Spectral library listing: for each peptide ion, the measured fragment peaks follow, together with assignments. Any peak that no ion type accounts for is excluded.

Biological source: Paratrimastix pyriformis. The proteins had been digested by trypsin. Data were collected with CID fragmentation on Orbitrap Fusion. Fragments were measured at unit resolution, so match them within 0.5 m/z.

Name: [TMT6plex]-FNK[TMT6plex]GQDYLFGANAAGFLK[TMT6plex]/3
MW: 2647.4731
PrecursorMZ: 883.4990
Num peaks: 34
376.27 22 y1
489.30 29 y2
490.38 8 y2 M+1
517.56 8 b5(2+)
574.87 100 b6(2+)
636.37 19 y3
637.43 7 y3 M+1
656.22 17 b7(2+)
693.42 82 y4
694.48 26 y4 M+1
713.15 90 b8(2+)
764.44 64 y5
786.75 88 b9(2+)
815.28 52 b10(2+)
835.45 24 y6
850.38 31 b11(2+)
872.55 8 y14(2+)
907.88 82 b12(2+)
934.09 6 b13-H2O(2+)
942.91 41 b13(2+)
949.50 23 y7
950.58 15 y7 M+1
978.42 26 b14(2+)
1006.94 10 b15(2+)
1020.69 10 y8
1077.71 27 y9
1078.76 17 y9 M+1
1080.90 43 b16(2+)
1137.09 13 b17(2+) or y17(2+)
1224.78 22 y10
1225.94 19 y10 M+1
1424.93 6 b8
1500.93 15 y12
1501.89 13 y12 M+1
Match confidence: 99%

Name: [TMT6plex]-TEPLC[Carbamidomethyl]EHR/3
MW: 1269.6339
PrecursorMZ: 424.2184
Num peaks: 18
156.69 5 y2(2+)
175.18 8 y1
279.36 14 b3(2+)
301.28 27 y4(2+)
312.25 23 y2
335.90 7 b4(2+)
406.25 43 y6(2+)
418.34 16 p-H2O(3+)
441.23 33 y3
460.30 93 b2
461.29 14 b2 M+1
548.96 10 b7(2+)
557.50 58 b3
601.20 100 y4
602.28 19 y4 M+1
670.39 31 b4
671.43 6 b4 M+1
959.47 3 b6
Match confidence: 99%

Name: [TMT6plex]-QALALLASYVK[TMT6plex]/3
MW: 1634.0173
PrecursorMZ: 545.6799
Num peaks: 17
376.32 40 y1
377.25 4 y1 M+1
420.39 21 b6(2+)
455.93 35 b7(2+)
475.35 90 y2
476.36 10 y2 M+1
490.41 27 b8-H2O(2+)
499.33 23 b8(2+)
539.61 11 p-H2O(3+)
571.88 100 b9-H2O(2+)
580.91 27 b9(2+)
613.40 3 b4
630.45 52 b10(2+)
638.39 15 y3
725.38 12 y4
979.70 12 b8-H2O
980.82 3 b8-H2O M+1
Match confidence: 99%

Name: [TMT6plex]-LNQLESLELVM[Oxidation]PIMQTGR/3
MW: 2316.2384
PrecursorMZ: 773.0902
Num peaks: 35
333.36 7 y3
401.97 11 y7(2+)
461.29 14 y4
475.44 23 y8(2+)
514.45 15 b7(2+)
579.05 93 b8(2+)
592.20 18 y5
593.22 5 y5 M+1
635.26 40 b9(2+)
646.14 4 y11(2+)
685.12 100 b10(2+)
705.37 6 y6
746.05 4 y13(2+)
758.65 85 b11(2+)
784.45 5 y7-H2O
802.44 96 y7
803.49 45 y7 M+1
827.38 9 b5
828.45 6 b5 M+1
863.95 8 b13(2+)
896.59 6 b6-H2O
914.55 6 b6
949.49 57 y8
950.46 32 y8 M+1
1027.59 7 b7
1044.04 18 b16(2+)
1048.62 18 y9
1049.60 10 y9 M+1
1156.76 16 b8
1157.66 9 b8 M+1
1161.69 7 y10
1269.78 9 b9
1368.88 9 b10
1369.98 8 b10 M+1
1515.91 5 b11
Match confidence: 99%